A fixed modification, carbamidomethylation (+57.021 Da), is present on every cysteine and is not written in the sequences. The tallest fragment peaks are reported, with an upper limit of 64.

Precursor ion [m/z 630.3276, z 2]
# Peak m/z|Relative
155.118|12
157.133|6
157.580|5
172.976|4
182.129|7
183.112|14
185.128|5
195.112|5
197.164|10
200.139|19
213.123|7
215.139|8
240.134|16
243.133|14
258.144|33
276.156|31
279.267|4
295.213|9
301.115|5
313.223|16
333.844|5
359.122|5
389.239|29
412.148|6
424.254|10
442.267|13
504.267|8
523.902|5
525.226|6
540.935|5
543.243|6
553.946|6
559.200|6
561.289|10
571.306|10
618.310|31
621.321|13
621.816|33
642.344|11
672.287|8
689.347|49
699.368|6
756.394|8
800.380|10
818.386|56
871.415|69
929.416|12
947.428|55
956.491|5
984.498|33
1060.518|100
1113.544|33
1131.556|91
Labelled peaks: 276.156 is y2; 389.239 is y3; 504.267 is y4; 561.289 is y5; 618.310 is y6; 689.347 is y7; 818.386 is y8; 947.428 is y9; 1060.518 is y10; 1131.556 is y11; 200.139 is b2; 313.223 is b3; 442.267 is b4; 571.306 is b5; 642.344 is b6; 699.368 is b7; 756.394 is b8; 871.415 is b9; 984.498 is b10; 1113.544 is b11; 258.144 is y2-H2O; 800.380 is y8-H2O; 929.416 is y9-H2O; 182.129 is b2-H2O; 183.112 is b2-NH3; 295.213 is b3-H2O; 424.254 is b4-H2O; 621.321 is prec-H2O 2+; 621.816 is prec-NH3 2+; 157.133 is int. AL-CO; 185.128 is int. AL; 215.139 is int. LE-CO; 243.133 is int. LE; 301.115 is int. AGGD
Suggested sequence: KALEEAGGDIEK - 90% / KALEEAGGDLEK - 10%
Leucine and isoleucine cannot be told apart here.
Mods: none; Molecular formula: C53H90N14O21; Error: +0.1 ppm; Intensity explained: 87%; Bonds covered: 11 of 11; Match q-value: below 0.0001; Taxon: Aquifex aeolicus; Precursor neutral mass: 1258.641 Da; Order not shown by the fragments: none

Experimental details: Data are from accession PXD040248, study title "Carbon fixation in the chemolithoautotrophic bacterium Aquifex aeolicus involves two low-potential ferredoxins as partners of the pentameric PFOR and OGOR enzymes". Source species: Aquifex aeolicus. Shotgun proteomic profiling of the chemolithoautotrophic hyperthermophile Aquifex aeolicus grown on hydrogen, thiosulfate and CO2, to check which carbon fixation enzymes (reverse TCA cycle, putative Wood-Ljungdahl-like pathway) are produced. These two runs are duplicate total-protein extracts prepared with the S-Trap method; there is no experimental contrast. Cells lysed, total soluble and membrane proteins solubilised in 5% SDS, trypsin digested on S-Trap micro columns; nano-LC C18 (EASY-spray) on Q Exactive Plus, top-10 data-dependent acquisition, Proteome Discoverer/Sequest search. Recorded for this sample: strain: VF5; material: cells; medium: SME mineral medium with H2/CO2 and thiosulfate; time: late exponential phase; extract: soluble fraction. Proteins were digested with trypsin. The fragments were produced by HCD.